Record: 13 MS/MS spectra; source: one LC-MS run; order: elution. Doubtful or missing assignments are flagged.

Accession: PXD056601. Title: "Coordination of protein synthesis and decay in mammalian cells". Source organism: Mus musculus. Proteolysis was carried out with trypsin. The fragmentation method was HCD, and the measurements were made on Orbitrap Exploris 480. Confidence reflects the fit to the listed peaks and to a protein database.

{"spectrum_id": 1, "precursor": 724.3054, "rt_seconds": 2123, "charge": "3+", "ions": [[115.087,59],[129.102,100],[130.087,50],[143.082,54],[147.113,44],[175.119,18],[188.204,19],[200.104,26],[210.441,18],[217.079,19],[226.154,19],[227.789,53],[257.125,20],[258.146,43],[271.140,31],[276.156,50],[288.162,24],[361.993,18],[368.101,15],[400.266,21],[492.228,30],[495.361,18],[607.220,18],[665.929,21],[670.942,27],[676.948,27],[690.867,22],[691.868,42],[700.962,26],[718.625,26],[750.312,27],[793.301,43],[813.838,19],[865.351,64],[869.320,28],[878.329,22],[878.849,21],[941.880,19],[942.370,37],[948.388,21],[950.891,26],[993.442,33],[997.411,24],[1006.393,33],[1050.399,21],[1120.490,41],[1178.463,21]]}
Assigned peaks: 115.087: a2, 129.102: y1-18, 130.087: y1-17, 143.082: b2, 147.113: y1, 200.104: internal-AQ, 257.125: internal-QQ, 258.146: y2-18, 271.140: b3, 276.156: y2, 492.228: y4, 676.948: y16(3+), 718.625: parent-17(3+), 750.312: y6, 793.301: b7, 813.838: y13-18(2+), 865.351: y7, 878.329: y14-17(2+), 941.880: y15-18(2+), 942.370: y15-17(2+), 948.388: b16(2+), 950.891: y15(2+), 993.442: y8, 1006.393: y16-17(2+), 1050.399: b9, 1178.463: b10
Best candidate: AAQQQEDQEQKDEESEEK + a sodium ion in place of a proton (+21.982 Da) (site open)
P(correct): 90%

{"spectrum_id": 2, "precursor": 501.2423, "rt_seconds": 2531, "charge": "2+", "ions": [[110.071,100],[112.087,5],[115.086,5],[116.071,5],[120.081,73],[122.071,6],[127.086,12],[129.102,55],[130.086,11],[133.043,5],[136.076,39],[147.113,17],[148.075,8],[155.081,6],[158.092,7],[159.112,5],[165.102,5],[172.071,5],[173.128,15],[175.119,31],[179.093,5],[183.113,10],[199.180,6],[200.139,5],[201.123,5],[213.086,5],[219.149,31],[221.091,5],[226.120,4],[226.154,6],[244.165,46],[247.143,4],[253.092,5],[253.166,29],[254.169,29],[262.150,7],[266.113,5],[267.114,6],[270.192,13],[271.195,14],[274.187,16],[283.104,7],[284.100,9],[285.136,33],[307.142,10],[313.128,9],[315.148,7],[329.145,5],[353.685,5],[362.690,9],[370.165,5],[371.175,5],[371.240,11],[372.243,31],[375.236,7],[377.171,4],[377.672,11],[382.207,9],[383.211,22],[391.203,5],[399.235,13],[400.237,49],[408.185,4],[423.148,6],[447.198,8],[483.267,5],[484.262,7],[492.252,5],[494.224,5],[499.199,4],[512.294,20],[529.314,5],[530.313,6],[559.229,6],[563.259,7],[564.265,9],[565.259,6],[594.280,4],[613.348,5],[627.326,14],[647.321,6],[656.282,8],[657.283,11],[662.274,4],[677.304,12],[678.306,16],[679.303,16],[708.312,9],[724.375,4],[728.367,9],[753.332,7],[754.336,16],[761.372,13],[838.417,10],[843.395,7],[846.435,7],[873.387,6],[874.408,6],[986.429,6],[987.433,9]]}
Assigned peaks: 110.071: H immonium, 112.087: R-17 immonium, 136.076: Y immonium, 158.092: y1-17, 175.119: y1, 221.091: b2, 262.150: y2, 353.685: y6-18(2+), 362.690: y6(2+), 375.236: y3, 391.203: y7(2+), 512.294: y4, 627.326: y5, 724.375: y6, 838.417: y8
Best candidate: YGGPN(deam)HISR
P(correct): 98%

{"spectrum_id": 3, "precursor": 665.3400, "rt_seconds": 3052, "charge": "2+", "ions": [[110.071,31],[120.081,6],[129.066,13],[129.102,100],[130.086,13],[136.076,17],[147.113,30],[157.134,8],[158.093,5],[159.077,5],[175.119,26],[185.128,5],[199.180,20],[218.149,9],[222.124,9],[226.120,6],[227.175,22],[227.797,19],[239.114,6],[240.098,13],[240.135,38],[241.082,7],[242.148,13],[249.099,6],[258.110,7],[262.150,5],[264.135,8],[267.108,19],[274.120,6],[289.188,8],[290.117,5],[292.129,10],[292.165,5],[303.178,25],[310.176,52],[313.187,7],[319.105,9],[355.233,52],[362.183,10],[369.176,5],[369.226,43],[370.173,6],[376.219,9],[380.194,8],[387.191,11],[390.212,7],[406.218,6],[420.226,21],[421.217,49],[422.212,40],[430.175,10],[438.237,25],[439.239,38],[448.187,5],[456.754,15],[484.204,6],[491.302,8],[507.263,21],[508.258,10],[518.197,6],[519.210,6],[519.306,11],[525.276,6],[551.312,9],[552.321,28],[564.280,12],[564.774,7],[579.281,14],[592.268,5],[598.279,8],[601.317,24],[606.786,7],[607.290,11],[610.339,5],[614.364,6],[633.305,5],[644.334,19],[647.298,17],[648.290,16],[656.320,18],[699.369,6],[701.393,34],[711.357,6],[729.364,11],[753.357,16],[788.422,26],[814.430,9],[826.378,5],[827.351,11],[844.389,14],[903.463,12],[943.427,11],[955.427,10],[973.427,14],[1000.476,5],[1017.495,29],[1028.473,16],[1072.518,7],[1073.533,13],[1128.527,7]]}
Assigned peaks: 157.134: a2, 158.093: y1-17, 175.119: y1, 185.128: b2, 262.150: y2, 313.187: b3, 390.212: y3, 564.280: y10-18(2+), 701.393: y6, 788.422: y7, 1000.476: y9-17, 1017.495: y9, 1128.527: y10-17
Best candidate: IAQNDSPTLQSR
P(correct): 90%

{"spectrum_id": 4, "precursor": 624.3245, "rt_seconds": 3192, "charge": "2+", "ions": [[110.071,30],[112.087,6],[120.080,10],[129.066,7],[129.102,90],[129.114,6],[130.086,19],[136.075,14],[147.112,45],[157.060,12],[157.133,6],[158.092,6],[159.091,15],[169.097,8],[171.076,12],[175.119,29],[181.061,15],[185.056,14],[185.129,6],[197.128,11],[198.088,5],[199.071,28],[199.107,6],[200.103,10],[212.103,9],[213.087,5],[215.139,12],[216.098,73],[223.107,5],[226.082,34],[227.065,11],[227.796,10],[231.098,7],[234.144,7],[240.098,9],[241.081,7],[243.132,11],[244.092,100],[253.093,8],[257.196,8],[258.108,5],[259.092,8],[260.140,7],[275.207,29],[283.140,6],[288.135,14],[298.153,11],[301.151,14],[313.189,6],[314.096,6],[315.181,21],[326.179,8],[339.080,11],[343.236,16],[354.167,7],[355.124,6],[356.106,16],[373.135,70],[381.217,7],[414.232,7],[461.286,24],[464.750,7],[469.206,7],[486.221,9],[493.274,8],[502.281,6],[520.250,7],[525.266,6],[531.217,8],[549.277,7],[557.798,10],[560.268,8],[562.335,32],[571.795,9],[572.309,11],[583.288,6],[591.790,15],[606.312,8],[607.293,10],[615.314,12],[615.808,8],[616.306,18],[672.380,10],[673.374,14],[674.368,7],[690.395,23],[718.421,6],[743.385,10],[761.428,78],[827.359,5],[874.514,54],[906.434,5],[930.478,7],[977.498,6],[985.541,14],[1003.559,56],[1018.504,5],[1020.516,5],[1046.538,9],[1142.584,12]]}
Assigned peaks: 129.102: y1-18, 130.086: y1-17, 147.112: y1, 157.133: internal-LA-28, 159.091: W immonium, 185.129: internal-LA, 200.103: internal-AQ, 215.139: internal-EL-28, 216.098: a2, 226.082: b2-18, 227.065: b2-17, 231.098: internal-EE-28, 241.081: internal-EE-18, 243.132: internal-EL, 244.092: b2, 257.196: y2-18, 259.092: internal-EE, 260.140: internal-TW-28, 275.207: y2, 283.140: internal-AQT-18, 288.135: internal-TW, 301.151: internal-AQT, 313.189: internal-LAQ, 315.181: internal-WK, 355.124: b3-18, 356.106: b3-17, 373.135: b3, 381.217: y6(2+), 414.232: internal-LAQT, 461.286: y3, 486.221: b4, 493.274: y8-18(2+), 502.281: y8(2+), 557.798: y9-18(2+), 562.335: y4, 615.314: parent-17(2+), 672.380: y5-18, 690.395: y5, 761.428: y6, 874.514: y7, 985.541: y8-18, 1003.559: y8
Best candidate: NEELAQTWKK picked at isotope +1
P(correct): 99%

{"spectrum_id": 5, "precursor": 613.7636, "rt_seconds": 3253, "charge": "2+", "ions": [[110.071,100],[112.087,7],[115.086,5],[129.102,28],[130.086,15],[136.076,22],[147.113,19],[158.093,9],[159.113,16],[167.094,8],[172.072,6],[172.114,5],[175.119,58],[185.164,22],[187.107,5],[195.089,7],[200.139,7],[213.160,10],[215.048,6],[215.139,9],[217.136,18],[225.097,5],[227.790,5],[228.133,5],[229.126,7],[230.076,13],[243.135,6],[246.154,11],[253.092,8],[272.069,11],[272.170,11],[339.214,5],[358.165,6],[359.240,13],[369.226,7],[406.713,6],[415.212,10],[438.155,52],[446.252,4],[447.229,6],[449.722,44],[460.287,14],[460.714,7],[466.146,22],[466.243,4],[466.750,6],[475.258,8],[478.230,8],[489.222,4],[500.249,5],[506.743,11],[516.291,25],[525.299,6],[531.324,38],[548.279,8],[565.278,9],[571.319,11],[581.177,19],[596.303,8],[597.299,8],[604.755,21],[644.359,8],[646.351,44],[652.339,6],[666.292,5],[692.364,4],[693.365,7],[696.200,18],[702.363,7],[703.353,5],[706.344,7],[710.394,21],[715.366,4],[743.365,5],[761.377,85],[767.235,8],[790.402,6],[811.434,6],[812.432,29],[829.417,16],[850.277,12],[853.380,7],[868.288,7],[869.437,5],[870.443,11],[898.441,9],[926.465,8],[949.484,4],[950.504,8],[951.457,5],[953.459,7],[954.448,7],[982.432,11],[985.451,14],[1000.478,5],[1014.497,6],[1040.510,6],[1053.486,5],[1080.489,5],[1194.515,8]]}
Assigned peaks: 110.071: H immonium, 112.087: R-17 immonium, 158.093: y1-17, 167.094: internal-GH-28, 175.119: y1, 195.089: internal-GH, 215.048: b2, 215.139: internal-TL, 225.097: internal-HD-28, 229.126: y2-17, 246.154: y2, 253.092: internal-HD, 272.069: b3, 359.240: y3, 438.155: a5, 449.722: y8(2+), 460.287: y4, 466.146: b5, 478.230: y9(2+), 506.743: y10(2+), 531.324: y5, 581.177: b6, 604.755: parent-18(2+), 646.351: y6, 696.200: b7, 743.365: y7-18, 761.377: y7, 767.235: b8, 850.277: b9-18, 868.288: b9, 898.441: y8
Best candidate: C(pyrocam)AGGHDDATLAR
P(correct): 75%

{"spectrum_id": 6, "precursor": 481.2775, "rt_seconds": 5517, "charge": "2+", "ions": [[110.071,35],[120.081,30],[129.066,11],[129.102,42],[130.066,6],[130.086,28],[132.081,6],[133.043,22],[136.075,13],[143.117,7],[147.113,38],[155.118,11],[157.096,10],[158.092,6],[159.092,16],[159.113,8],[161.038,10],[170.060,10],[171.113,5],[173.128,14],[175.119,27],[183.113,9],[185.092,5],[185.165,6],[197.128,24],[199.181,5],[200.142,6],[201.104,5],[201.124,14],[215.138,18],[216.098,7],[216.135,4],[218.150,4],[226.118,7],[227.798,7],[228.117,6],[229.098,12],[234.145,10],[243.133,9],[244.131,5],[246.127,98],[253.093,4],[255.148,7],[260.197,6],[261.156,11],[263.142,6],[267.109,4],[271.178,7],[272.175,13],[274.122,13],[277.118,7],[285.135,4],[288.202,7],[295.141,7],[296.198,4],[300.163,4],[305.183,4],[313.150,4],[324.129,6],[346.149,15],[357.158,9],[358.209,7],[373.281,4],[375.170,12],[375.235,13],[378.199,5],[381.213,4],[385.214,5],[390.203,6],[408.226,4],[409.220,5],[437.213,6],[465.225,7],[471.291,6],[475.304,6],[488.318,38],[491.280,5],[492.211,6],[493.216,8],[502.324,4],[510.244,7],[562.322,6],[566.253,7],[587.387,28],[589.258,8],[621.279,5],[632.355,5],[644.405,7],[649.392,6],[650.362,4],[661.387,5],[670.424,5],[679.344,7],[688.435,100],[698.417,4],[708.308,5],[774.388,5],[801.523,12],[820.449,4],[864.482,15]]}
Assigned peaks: 129.102: y1-18, 130.086: y1-17, 133.043: a1, 147.113: y1, 246.127: a2, 260.197: y2, 274.122: b2, 373.281: y3, 502.324: y4
Best candidate: C(cam)IVSEIIK
P(correct): 90%

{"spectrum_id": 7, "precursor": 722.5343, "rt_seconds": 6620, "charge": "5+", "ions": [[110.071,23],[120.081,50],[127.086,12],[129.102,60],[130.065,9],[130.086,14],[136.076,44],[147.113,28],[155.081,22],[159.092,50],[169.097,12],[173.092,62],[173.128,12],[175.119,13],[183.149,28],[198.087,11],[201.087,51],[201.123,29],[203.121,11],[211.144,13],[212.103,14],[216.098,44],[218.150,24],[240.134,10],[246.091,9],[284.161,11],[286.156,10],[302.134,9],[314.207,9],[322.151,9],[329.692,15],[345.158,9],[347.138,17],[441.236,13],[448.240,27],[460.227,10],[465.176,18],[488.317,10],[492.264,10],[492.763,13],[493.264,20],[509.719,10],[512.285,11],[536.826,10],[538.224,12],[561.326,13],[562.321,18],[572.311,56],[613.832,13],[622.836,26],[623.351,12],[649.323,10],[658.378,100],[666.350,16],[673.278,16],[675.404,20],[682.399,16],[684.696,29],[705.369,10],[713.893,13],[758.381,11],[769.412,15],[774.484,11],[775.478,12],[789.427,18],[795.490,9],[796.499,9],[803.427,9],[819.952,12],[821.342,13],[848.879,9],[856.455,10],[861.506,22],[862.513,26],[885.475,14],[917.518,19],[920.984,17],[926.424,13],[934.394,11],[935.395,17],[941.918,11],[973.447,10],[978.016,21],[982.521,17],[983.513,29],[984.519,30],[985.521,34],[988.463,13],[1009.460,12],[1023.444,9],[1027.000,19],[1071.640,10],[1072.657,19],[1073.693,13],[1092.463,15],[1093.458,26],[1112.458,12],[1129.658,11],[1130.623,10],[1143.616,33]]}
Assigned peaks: 110.071: H immonium, 129.102: y1-18, 130.086: y1-17, 136.076: Y immonium, 147.113: y1, 159.092: W immonium, 173.092: a2, 201.087: b2, 201.123: y2-17, 218.150: y2, 302.134: b3, 322.151: internal-PSH, 329.692: y6(2+), 345.158: internal-NMV, 347.138: internal-TNM, 441.236: internal-PLTE, 448.240: y4, 465.176: internal-WYD, 561.326: y5, 658.378: y6, 769.412: y7-17, 1027.000: y18(2+)
Best candidate: AETNMVWYDWMKPSHAQLHSDYMQPLTEAK picked at isotope +1
P(correct): 80%
Close rivals: AETN(deam)MVWYDWMKPSHAQLHSDYMQPLTEAK (5%)
Either deamidation, or the instrument picked a heavier isotope.

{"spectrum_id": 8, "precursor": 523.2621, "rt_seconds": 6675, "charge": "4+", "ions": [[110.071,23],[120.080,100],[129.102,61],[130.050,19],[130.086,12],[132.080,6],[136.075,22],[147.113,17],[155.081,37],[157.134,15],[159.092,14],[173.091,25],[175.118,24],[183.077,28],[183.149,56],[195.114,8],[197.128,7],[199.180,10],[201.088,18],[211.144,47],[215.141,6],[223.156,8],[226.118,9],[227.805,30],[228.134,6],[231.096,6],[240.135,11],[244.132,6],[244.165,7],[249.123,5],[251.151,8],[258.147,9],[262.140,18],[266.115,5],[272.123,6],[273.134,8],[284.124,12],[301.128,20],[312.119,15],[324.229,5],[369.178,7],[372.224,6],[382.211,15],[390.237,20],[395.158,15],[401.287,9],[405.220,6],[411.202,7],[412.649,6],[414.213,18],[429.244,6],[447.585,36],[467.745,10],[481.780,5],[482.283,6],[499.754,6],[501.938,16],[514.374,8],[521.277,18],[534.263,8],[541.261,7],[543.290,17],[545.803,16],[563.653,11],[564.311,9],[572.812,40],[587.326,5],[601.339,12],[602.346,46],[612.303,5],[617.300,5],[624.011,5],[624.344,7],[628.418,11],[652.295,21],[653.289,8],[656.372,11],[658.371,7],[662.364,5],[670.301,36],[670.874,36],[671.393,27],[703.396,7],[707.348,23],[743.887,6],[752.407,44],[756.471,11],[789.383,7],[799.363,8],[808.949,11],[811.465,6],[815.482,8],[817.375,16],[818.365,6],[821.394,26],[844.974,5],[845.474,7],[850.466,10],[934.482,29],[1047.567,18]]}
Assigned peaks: 120.080: F immonium, 129.102: y1-18, 130.086: y1-17, 147.113: y1, 159.092: W immonium, 173.091: a2, 183.077: b2-18, 201.088: b2, 244.132: y2-18, 262.140: y2, 266.115: b3-18, 284.124: b3, 324.229: internal-PLL, 372.224: y3-18, 382.211: y9(3+), 390.237: y3, 395.158: b4-18, 411.202: y6(2+), 414.213: internal-LNW, 467.745: y7(2+), 521.277: y4, 541.261: b5, 572.812: y9(2+), 652.295: b6-18, 670.301: b6, 707.348: y5, 789.383: a7, 799.363: b7-18, 817.375: b7, 821.394: y6, 934.482: y7, 1047.567: y8
Best candidate: EAT(-h2o)EKEFEPLLNWMKDK
P(correct): 70%
Close rivals: EATE(-h2o)KEFEPLLNWMKDK (10%)
Localization is not certain.

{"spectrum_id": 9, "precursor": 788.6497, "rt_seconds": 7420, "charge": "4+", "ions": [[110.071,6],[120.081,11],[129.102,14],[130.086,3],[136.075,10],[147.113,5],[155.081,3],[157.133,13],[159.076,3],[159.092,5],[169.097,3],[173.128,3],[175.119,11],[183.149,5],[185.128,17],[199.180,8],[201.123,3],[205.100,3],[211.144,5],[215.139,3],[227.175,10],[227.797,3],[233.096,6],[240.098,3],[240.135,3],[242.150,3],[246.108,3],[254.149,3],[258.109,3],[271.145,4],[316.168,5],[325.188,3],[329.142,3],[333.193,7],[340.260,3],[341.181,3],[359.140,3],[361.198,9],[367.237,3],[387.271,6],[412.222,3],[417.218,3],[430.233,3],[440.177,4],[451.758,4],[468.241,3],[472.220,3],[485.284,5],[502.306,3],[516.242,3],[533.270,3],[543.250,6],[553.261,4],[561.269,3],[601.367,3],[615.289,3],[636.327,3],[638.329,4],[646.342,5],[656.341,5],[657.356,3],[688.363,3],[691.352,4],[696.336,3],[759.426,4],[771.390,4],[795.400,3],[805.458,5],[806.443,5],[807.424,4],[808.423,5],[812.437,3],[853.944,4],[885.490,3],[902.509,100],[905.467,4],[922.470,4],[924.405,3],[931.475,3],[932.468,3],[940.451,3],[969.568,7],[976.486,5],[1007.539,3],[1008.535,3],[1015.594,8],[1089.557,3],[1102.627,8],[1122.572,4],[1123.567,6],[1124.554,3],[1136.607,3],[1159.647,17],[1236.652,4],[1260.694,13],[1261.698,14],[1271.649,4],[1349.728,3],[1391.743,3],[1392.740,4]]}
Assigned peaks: 110.071: H immonium, 120.081: F immonium, 129.102: y1-18, 130.086: y1-17, 147.113: y1, 159.092: W immonium, 316.168: y2-17, 329.142: b3, 333.193: y2, 440.177: b4-17, 553.261: b5-17, 636.327: y10(2+), 696.336: y5, 771.390: b13(2+), 795.400: y6, 812.437: b7-18, 853.944: y15(2+), 931.475: b17-18(2+), 932.468: y7, 1271.649: y10
Best candidate: QAEQLIFPMEKEPPAVAPIEHVFTDWK picked at isotope +1
P(correct): 75%
Close rivals: QAEQ(deam)LIFPMEKEPPAVAPIEHVFTDWK (5%); Q(deam)AEQLIFPMEKEPPAVAPIEHVFTDWK (5%)
Either deamidation, or the instrument picked a heavier isotope.

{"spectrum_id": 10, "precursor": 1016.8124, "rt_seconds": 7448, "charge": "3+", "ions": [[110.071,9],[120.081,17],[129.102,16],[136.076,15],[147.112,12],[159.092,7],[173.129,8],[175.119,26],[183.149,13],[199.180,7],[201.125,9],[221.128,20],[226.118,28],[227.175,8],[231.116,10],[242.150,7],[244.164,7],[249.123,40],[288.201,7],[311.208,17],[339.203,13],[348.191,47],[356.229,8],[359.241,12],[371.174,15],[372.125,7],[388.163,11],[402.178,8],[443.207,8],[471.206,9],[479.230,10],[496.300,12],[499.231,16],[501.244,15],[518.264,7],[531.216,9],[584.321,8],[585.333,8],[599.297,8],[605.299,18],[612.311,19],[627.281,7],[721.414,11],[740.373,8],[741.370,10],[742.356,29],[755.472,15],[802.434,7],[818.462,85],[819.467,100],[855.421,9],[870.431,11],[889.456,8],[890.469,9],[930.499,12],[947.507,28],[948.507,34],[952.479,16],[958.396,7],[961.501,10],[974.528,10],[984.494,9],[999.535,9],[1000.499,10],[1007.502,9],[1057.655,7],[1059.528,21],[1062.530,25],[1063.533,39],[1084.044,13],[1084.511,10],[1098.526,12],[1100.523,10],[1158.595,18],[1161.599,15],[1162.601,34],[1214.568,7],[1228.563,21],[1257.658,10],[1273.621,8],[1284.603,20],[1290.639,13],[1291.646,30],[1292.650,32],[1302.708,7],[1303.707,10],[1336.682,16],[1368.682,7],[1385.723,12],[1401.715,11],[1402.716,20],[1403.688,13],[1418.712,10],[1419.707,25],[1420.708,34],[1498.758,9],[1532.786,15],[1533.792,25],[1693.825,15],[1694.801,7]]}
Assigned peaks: 110.071: H immonium, 120.081: F immonium, 159.092: W immonium, 175.119: y1, 221.128: a2, 231.116: b2-18, 249.123: b2, 348.191: b3, 371.174: internal-LPC(cam), 479.230: b4, 501.244: y5-17, 518.264: y5, 605.299: y6, 742.356: y7, 984.494: y9, 1098.526: y10, 1228.563: y23(2+), 1284.603: y11
Best candidate: TFVMLPC(cam)GGVGVDTDTIWNELHSSNAAR picked at isotope +1
P(correct): 90%

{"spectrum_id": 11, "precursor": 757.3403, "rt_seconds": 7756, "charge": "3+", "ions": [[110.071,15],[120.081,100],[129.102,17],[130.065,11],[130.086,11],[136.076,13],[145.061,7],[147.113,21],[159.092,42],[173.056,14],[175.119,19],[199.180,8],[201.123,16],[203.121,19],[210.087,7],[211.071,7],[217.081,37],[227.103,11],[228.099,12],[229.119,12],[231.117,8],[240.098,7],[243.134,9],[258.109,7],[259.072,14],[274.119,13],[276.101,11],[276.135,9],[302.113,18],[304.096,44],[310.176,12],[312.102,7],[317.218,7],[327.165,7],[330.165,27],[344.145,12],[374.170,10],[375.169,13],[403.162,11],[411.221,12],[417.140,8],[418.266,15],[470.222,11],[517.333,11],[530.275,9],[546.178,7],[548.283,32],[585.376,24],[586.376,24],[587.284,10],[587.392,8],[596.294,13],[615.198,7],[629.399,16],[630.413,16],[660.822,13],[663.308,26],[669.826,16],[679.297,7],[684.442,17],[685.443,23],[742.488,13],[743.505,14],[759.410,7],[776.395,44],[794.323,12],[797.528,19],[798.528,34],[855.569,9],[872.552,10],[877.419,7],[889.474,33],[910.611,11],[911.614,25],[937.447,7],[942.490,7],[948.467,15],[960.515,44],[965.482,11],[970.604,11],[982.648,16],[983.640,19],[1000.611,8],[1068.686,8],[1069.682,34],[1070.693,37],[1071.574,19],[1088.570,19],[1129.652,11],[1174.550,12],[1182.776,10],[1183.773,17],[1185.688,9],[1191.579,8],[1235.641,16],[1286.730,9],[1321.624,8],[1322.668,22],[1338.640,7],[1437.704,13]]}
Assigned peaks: 110.071: H immonium, 120.081: F immonium, 129.102: y1-18, 130.086: y1-17, 136.076: Y immonium, 145.061: a2, 147.113: y1, 159.092: W immonium, 173.056: b2, 276.101: a3, 304.096: b3, 310.176: y2, 344.145: internal-VED, 375.169: a4, 403.162: b4, 411.221: y3, 417.140: internal-DWD, 530.275: y4-18, 548.283: y4, 663.308: y5, 776.395: y6, 889.474: y7, 960.515: y8, 1088.570: y9, 1235.641: y10, 1322.668: y11, 1437.704: y12
Best candidate: N(deam)GMVEDWDSFQAILDHTYK
P(correct): 95%

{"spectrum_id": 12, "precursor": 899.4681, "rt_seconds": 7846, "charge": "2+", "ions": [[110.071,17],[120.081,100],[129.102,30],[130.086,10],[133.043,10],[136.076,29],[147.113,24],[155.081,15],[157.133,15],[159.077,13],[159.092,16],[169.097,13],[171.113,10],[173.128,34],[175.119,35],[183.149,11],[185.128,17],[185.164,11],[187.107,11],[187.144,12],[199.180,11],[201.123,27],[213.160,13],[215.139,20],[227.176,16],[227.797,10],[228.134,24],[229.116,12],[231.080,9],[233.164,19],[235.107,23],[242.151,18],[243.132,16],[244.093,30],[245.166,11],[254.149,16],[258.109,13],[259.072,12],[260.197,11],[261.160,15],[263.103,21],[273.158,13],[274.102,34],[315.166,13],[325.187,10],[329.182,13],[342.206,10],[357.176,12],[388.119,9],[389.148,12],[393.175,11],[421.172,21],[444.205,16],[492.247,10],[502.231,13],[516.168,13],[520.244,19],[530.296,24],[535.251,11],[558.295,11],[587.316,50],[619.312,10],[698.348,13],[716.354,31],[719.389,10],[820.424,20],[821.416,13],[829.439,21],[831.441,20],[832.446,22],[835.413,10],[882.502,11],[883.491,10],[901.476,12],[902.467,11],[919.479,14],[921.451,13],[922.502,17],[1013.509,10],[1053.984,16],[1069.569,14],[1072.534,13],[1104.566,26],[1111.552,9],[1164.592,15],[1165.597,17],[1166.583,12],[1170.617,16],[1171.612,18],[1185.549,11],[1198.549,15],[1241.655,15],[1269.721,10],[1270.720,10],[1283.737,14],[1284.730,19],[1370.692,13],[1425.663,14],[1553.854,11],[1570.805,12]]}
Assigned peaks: 120.081: F immonium, 175.119: y1, 228.134: b2, 315.166: b3, 922.502: y8, 1069.569: y9, 1170.617: y10, 1171.612: y10 13C, 1241.655: y11, 1370.692: y12, 1570.805: y14
Best candidate: VQSLQ(deam)ATFGTFESLLR
P(correct): 95%

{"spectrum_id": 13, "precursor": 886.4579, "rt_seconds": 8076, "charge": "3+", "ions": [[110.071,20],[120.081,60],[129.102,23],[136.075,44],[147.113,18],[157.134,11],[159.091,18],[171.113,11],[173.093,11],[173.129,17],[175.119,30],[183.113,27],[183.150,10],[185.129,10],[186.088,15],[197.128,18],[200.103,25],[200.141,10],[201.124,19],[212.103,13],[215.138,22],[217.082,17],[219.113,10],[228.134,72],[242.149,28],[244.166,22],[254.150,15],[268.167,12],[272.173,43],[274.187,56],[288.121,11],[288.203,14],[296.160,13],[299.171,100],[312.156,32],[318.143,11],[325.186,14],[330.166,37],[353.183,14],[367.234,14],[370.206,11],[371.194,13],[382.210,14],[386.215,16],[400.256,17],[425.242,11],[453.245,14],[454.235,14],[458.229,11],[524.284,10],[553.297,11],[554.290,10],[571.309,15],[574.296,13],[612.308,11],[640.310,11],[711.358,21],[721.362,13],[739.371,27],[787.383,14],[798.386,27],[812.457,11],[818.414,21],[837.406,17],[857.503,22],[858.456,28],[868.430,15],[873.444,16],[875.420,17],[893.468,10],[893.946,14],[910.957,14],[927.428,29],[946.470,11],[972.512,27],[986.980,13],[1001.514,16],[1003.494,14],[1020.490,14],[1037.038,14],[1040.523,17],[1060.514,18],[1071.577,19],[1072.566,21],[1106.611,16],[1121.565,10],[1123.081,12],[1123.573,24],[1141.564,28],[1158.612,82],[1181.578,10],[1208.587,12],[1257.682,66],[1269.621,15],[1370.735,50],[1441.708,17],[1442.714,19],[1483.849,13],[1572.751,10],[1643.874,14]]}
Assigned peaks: 110.071: H immonium, 159.091: W immonium, 173.129: a2, 175.119: y1, 183.113: b2-18, 201.124: b2, 274.187: y2, 312.156: b3-18, 330.166: b3, 353.183: internal-ELQ-18, 371.194: internal-ELQ, 425.242: b4-18, 458.229: internal-SELQ, 553.297: b5-18, 554.290: b5-17, 571.309: b5, 574.296: y5, 711.358: y6, 721.362: y13(2+), 798.386: y7, 837.406: y15(2+), 893.946: y16(2+), 927.428: y8, 986.980: y17(2+), 1040.523: y9, 1141.564: y10, 1269.621: y11, 1441.708: y13, 1442.714: y13 13C, 1572.751: y14
Best candidate: LSELQLWITMATQTLESHQGDVR picked at isotope +1
P(correct): 99%